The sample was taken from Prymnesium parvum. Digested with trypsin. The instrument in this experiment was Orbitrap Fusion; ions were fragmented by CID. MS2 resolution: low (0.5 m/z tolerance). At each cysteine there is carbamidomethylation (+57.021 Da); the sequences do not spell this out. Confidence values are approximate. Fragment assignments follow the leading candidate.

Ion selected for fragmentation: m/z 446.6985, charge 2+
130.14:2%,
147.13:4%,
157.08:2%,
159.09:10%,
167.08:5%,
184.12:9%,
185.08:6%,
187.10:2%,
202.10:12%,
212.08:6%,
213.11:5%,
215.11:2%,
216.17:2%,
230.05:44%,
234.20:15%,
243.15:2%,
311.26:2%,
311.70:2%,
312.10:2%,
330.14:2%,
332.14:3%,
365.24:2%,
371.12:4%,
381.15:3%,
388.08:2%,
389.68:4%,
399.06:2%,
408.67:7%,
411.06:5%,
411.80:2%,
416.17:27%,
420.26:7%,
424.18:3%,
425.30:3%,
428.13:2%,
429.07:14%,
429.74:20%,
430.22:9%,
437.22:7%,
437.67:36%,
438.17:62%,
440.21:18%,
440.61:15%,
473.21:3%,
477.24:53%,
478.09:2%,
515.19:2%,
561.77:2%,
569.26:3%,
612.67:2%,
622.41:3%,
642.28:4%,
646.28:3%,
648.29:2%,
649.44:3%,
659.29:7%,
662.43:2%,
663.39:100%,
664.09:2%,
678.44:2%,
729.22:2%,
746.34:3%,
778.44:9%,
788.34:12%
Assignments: 147.13 (y(1) +K), 234.20 (y(2) +S), 420.26 (y(3) +W), 477.24 (y(4) +G), 663.39 (y(5) +W), 778.44 (y(6) +D), 389.68 (y(6) 2+), 230.05 (b(2) +ND), 416.17 (b(3) +W), 473.21 (b(4) +G), 659.29 (b(5) +W), 746.34 (b(6) +S), 130.14 (y(1)-NH3), 646.28 (y(5)-NH3), 212.08 (b(2)-H2O), 399.06 (b(3)-NH3), 642.28 (b(5)-NH3), 729.22 (b(6)-NH3), 202.10 (a(2)), 437.67 (precursor-H2O 2+), 159.09 (immonium W), 478.09 (y(4) isotope)
Candidates: {"NDWGWSK": "99%"}
Mods: none
Bond coverage: 6 of 6